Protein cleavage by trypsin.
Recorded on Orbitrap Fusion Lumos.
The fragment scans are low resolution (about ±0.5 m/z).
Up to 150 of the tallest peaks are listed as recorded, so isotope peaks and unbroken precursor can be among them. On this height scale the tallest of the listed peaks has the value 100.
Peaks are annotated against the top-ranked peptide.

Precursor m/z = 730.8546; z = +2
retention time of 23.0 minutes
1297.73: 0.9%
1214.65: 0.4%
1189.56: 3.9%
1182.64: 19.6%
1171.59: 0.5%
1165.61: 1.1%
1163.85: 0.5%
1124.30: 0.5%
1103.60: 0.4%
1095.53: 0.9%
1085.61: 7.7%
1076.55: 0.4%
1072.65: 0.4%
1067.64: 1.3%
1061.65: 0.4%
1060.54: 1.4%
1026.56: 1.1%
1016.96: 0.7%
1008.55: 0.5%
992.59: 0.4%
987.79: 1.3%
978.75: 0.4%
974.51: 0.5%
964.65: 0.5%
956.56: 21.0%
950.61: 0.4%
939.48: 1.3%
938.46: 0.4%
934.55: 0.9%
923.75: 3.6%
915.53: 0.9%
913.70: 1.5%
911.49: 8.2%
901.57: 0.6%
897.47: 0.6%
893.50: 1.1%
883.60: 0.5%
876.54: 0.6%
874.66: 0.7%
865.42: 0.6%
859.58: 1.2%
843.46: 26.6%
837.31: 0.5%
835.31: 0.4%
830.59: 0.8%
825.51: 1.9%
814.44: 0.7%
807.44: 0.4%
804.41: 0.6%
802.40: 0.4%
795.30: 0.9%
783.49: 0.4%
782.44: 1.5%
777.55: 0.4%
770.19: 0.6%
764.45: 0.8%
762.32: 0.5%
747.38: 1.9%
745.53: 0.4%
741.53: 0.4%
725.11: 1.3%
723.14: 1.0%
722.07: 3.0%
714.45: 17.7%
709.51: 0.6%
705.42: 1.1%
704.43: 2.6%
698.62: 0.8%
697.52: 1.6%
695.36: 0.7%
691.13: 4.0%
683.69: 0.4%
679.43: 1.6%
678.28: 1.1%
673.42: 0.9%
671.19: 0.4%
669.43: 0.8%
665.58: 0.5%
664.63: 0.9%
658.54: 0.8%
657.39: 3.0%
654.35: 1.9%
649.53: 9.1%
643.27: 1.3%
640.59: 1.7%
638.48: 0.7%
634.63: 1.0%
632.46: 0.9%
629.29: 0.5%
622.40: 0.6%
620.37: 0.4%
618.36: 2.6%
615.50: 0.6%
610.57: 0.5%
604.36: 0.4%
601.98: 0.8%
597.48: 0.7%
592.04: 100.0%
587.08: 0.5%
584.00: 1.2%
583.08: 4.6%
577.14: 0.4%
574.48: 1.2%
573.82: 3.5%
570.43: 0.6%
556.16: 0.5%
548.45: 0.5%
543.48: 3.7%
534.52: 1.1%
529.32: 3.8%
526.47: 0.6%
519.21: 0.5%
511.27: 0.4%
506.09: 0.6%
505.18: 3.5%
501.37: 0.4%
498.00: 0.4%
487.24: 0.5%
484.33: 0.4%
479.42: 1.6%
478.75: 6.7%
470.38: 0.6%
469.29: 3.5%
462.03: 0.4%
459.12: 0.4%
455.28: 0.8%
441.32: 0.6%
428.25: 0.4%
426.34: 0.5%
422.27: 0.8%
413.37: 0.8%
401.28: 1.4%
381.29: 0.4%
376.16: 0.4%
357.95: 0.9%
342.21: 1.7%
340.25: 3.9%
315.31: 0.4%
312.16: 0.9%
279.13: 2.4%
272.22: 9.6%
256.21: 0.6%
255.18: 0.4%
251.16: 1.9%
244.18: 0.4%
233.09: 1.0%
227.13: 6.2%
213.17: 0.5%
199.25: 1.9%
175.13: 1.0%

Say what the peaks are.
272.22 y_2+
529.32 y_4+
657.39 y_5+
714.45 y_6+
843.46 y_7+
956.56 y_8+
478.75 y_8++
1085.61 y_9+
543.48 y_9++
1182.64 y_10+
592.04 y_10++
649.53 y_11++
279.13 b_2+
505.18 b_4+
618.36 b_5+
1189.56 b_10+
583.08 y_10-H2O++
722.07 precursor-H2O++
506.09 b_4+ isotope
658.54 y_5+ isotope

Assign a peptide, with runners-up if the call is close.
YDPEIEGKQEPR, 99%

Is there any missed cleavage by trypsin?
missed=1; after K8.